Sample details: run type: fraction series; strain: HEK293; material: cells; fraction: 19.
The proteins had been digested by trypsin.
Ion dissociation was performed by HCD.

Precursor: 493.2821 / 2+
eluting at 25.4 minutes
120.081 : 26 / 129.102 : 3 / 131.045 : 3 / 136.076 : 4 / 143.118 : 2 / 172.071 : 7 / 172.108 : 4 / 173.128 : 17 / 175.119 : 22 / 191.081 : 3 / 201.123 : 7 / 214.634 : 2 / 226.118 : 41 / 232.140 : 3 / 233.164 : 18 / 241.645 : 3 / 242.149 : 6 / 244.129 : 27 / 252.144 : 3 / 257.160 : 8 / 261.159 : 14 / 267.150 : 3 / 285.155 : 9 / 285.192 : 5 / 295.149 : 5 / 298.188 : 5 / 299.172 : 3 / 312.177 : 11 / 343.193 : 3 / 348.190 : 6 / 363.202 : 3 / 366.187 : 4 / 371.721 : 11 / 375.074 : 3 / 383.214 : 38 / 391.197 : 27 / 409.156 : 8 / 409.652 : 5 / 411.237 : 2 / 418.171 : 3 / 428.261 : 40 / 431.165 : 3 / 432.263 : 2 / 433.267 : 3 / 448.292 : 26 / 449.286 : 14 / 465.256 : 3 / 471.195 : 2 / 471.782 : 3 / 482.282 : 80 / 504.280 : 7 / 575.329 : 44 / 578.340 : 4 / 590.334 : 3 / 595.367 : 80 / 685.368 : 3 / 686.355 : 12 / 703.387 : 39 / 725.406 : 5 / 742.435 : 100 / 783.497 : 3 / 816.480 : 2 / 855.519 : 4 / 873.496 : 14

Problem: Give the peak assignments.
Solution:
175.119,y1 +R
312.177,y2 +H
383.214,y3 +A
482.282,y4 +V
241.645,y4²⁺
595.367,y5 +L
298.188,y5²⁺
742.435,y6 +F
371.721,y6²⁺
855.519,y7 +I
428.261,y7²⁺
131.045,b1 +[Carbamyl]-S
244.129,b2 +I
391.197,b3 +F
504.280,b4 +L
295.149,y2-NH3
366.187,y3-NH3
465.256,y4-NH3
578.340,y5-NH3
725.406,y6-NH3
226.118,b2-H2O
363.202,a3
233.164,internal-IF-CO
261.159,internal-IF
120.081,immonium F

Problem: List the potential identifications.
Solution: [Carbamyl]-SIFLVAHR
ID confidence: confident
Runners-up: none close